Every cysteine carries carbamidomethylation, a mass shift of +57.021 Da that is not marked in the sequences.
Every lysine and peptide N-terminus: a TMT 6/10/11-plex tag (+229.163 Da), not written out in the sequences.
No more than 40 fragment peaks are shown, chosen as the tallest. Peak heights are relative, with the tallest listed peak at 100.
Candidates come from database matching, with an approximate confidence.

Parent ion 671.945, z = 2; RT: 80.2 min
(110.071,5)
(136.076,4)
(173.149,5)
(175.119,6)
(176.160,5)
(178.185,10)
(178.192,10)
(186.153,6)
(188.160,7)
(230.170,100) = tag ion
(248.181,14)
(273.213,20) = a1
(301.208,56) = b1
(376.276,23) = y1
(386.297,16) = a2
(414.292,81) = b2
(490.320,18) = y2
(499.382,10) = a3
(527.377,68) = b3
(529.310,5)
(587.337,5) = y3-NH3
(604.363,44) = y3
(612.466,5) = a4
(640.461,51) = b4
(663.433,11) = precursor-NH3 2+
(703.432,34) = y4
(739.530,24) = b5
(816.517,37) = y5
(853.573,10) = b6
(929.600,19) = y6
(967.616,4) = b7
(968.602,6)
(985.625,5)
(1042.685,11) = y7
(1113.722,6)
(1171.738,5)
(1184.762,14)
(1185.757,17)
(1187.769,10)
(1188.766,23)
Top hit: ALILVNNK - high
Mods: only the fixed ones
Chemical formula: C56[13C]8H113N13[15N]2O15
Calculated monoisotopic mass: 1341.8750 Da
Intensity explained: 80%
Cleavages seen: 7 of 7
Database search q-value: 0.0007
Organism: Homo sapiens
Precursor neutral mass: 1341.875 Da
Termini: one end was not made by the enzyme

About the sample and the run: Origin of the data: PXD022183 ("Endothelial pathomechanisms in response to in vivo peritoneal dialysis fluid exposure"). The specimen is from Homo sapiens. Proteins were digested with trypsin. Instrument: Q Exactive (fragmentation by HCD).